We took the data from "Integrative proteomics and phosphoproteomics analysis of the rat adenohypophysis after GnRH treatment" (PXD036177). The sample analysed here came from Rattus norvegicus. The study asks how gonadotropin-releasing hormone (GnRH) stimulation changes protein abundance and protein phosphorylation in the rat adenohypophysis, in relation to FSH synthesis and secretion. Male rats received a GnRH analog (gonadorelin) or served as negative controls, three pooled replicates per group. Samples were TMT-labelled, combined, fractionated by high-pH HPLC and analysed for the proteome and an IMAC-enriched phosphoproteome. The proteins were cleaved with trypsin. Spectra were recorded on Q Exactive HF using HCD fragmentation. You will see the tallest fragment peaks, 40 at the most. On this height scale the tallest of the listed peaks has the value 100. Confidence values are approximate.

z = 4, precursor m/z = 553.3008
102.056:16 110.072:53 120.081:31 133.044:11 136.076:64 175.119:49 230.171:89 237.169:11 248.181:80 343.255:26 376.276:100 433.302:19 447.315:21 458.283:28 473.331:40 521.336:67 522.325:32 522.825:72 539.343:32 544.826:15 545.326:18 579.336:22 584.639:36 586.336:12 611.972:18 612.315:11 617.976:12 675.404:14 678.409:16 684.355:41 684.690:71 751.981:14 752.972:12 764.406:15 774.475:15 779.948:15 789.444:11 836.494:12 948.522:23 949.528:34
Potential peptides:
* (+229.16)-SYVVAGSTGSPSVSYYK(+229.16): 0.90
Modifications: a TMT 6/10/11-plex tag on the N-terminus and a TMT 6/10/11-plex tag on K17; Molecular formula: C95[13C]8H158N20[15N]2O31; Error: +3.1 ppm; Intensity explained: 34%; Backbone bonds with an ion: 5 of 16; Protein match: Phosphoinositide 3-kinase regulatory subunit 4 (Pik3r4, P0C0R5); Residues: 1276-1292; Neutral mass: 2209.174 Da; Residues whose order the peaks leave open: S1-V3, A5-V13, S14-Y15
Assigned peaks:
102.056 16 n/a
110.072 53 n/a
120.081 31 n/a
133.044 11 n/a
136.076 64 imm Y
175.119 49 n/a
230.171 89 whole tag
237.169 11 n/a
248.181 80 n/a
343.255 26 n/a
376.276 100 y1+
433.302 19 n/a
447.315 21 n/a
458.283 28 n/a
473.331 40 n/a
521.336 67 y2-H2O+
522.325 32 y2-NH3+
522.825 72 n/a
539.343 32 y2+
544.826 15 n/a
545.326 18 n/a
579.336 22 b3+
584.639 36 n/a
586.336 12 n/a
611.972 18 n/a
612.315 11 n/a
617.976 12 n/a
675.404 14 n/a
678.409 16 b4+
684.355 41 n/a
684.690 71 n/a
751.981 14 n/a
752.972 12 n/a
764.406 15 n/a
774.475 15 n/a
779.948 15 n/a
789.444 11 y4+
836.494 12 n/a
948.522 23 n/a
949.528 34 n/a